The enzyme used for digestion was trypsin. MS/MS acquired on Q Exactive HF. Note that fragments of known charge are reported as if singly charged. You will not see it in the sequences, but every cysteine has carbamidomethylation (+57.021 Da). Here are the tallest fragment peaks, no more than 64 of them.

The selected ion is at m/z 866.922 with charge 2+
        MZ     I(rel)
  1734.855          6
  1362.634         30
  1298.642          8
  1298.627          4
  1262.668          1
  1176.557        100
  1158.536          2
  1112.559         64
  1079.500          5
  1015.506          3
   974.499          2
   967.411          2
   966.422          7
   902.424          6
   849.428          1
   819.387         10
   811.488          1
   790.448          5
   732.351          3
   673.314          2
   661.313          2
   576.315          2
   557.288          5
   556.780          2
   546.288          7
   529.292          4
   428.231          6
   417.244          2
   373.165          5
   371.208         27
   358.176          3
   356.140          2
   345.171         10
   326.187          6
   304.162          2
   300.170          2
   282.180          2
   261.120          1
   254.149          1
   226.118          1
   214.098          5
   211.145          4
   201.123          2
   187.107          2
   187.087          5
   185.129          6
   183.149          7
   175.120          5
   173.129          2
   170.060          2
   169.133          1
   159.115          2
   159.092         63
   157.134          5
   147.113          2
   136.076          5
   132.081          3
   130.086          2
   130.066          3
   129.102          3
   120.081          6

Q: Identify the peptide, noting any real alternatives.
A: ALWWPIM[+15.9949]SADEIER (0.99)

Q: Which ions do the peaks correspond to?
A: 1176.557 [y10]; 1112.559 [y10-CH4SO]; 159.092 [immonium W]; 1362.634 [y11]; 371.208 [b3]; 819.387 [y7]; 345.171 [int(WW-CO)]; 1298.642 [y11-CH4SO]; 546.288 [y4]; 966.422 [y8]; 183.149 [int(PI-CO)]; 902.424 [y8-CH4SO]; 185.129 [b2]; 1079.500 [y9]; 175.120 [y1]; 157.134 [a2]; 557.288 [b4]; 373.165 [int(WW)]; 211.145 [int(PI)]; 529.292 [a4]; 1015.506 [y9-CH4SO]; 732.351 [y6]; 661.313 [y5]; 1158.536 [y10-H2O]; 417.244 [y3]; 300.170 [int(LW)]; 304.162 [y2]; 673.314 [y11-NH3++]

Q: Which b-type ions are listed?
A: b2, b3 and b4.

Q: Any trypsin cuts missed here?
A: No site was missed.